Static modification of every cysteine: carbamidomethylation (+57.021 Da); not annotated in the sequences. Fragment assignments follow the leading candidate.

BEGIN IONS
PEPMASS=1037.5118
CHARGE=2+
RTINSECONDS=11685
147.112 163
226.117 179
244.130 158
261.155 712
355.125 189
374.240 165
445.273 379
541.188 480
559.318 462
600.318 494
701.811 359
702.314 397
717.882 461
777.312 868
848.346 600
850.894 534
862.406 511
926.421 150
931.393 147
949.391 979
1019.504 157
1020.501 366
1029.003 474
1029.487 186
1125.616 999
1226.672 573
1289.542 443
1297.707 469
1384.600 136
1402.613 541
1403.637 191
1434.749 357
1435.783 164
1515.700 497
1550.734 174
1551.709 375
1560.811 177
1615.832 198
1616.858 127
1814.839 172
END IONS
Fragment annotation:
- y1 +K, 147.11
- y2 +N, 261.16
- y3 +L, 374.24
- y4 +A, 445.27
- y5 +N, 559.32
- y10, 1125.62
- y11 +T, 1226.67
- y12 +A, 1297.71
- y13 +H, 1434.75
- y13²⁺, 717.88
- b3 +(-17.03)-QDQ, 355.13
- b5 +EG, 541.19
- b7 +VH, 777.31
- b8 +A, 848.35
- b9 +T, 949.39
- b12 +PEN, 1289.54
- b13 +L, 1402.61
- b13²⁺, 701.81
- b14 +I, 1515.70
- b16²⁺ +NA, 850.89
- y2-NH3, 244.13
- b9-H2O, 931.39
- b13-H2O, 1384.60
- precursor-NH3²⁺, 1029.00
- b13²⁺ 13C, 702.31
Leading candidate: (-17.03)-QDQEGVHATPENLINALNK - 99%
Modified residues: cyclisation to pyroglutamate on the N-terminus
Formula: C88H140N26O32
Precursor error: -1.8 ppm
From protein: THO complex subunit 1 (THOC1, Q96FV9)
Protein's organism: Homo sapiens
Neutral mass: 2073.009 Da

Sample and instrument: Organism of origin: Homo sapiens. The sample: strain: K562; treatment: none (nuclear proteome); extract: nuclear extract, FASP digest; method: label-free, SAX fractionation; fraction: SAX pH 8. Fragmented by HCD.